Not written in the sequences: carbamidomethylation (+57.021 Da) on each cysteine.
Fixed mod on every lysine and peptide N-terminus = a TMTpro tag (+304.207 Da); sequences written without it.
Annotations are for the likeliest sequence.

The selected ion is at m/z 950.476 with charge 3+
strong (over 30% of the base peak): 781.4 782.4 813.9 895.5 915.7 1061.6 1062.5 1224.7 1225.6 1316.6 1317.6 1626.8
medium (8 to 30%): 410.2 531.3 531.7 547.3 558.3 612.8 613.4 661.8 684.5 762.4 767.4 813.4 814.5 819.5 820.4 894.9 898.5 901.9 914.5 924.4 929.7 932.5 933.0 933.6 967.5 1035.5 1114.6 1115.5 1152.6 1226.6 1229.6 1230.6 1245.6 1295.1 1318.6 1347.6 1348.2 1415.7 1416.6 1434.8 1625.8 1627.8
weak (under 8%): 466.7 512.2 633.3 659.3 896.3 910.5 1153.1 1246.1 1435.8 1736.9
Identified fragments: 547.3 y5; 684.5 y6; 781.4 y7; 967.5 y8; 1114.6 y9; 1229.6 y10; 1316.6 y11; 1415.7 y12; 1625.8 y14; 813.4 y14 2+; 894.9 y15 2+; 633.3 b3; 762.4 b4; 819.5 b5; 410.2 b5 2+; 932.5 b6; 1061.6 b7; 531.3 b7 2+; 1224.7 b8; 612.8 b8 2+; 1434.8 b10; 767.4 b11 2+; 1152.6 b17 2+; 1295.1 b20 2+; 914.5 b6-H2O; 933.0 b14-H2O 2+; 1035.5 b15 2+ or y18-H2O 2+; 782.4 y7 M+1; 820.4 b5 M+1; 1062.5 b7 M+1; 1225.6 b8 M+1; 1230.6 y10 M+1; 1416.6 y12 M+1; 1435.8 b10 M+1
Proposed sequence: AEQEGLEYPLVSDFWPHGEVSR - 99%
Mods: only the fixed ones
Molecular formula: C123[13C]7H190N30[15N]2O40
Intensity explained: 63%
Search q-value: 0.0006
Protein's organism: Streptomyces formicae
Neutral mass: 2848.406 Da
Stretches of unproven order: A1-Q3, P9-L10, G18-V20, S21-R22

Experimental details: The material is from Streptomyces formicae. Conditions of this sample: material: whole-cell biomass; medium: SFM agar; time: 5 days growth. Peptides were generated by digestion with trypsin. Instrument: Orbitrap Eclipse (fragmentation by CID). The fragment scans are low resolution (about ±0.5 m/z).